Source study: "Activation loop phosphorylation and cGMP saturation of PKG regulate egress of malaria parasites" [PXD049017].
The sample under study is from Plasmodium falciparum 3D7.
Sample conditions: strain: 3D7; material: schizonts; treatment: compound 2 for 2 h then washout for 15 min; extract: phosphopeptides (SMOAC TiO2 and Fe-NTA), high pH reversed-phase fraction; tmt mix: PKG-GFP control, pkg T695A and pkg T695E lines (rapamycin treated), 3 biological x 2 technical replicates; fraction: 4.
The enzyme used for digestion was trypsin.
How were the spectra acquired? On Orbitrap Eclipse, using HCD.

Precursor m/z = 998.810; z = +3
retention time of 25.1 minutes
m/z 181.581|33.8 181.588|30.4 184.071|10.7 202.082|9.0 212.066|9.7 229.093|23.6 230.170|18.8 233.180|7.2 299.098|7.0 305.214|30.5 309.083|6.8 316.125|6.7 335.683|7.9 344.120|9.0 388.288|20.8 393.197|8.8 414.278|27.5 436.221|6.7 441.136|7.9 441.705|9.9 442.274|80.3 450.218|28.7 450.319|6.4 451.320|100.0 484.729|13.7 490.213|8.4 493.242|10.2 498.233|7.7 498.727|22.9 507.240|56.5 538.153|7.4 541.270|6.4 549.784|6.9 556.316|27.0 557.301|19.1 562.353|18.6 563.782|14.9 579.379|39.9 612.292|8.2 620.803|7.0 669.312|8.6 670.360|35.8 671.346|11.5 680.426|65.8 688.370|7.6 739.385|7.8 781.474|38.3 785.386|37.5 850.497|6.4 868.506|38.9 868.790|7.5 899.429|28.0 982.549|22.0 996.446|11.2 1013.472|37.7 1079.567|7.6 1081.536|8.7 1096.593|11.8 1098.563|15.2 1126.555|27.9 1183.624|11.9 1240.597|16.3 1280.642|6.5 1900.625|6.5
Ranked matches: {"(tmtpro)-HNNN(deam)NNINNNDNNSNNSTTQK(tmtpro)": "80%", "(tmtpro)-HN(deam)NNNNINNNDNNSNNSTTQK(tmtpro)": "10%", "(tmtpro)-HNN(deam)NNNINNNDNNSNNSTTQK(tmtpro)": "5%"}
These differ only in where the modification sits.
Taxon: Plasmodium falciparum
Measured neutral mass: 2993.408 Da
Marked peaks (best match): 451.320 is y1; 579.379 is y2; 680.426 is y3; 781.474 is y4; 868.506 is y5; 982.549 is y6; 1096.593 is y7; 1183.624 is y8; 442.274 is b1; 556.316 is b2; 670.360 is b3; 335.683 is b3++; 785.386 is b4; 393.197 is b4++; 899.429 is b5; 450.218 is b5++; 1013.472 is b6; 507.240 is b6++; 1126.555 is b7; 563.782 is b7++; 1240.597 is b8; 620.803 is b8++; 562.353 is y2-NH3; 850.497 is y5-H2O; 1079.567 is y7-NH3; 1280.642 is y9-NH3; 441.705 is b5-NH3++; 996.446 is b6-NH3; 498.233 is b6-H2O++; 498.727 is b6-NH3++; 612.292 is b8-NH3++; 669.312 is b9-NH3++; 414.278 is a1; 1098.563 is a7; 184.071 is NS-H2O internal; 202.082 is NS internal; 229.093 is NN internal; 316.125 is NNS internal; 344.120 is NNN(deam) internal; 305.214 is tag ion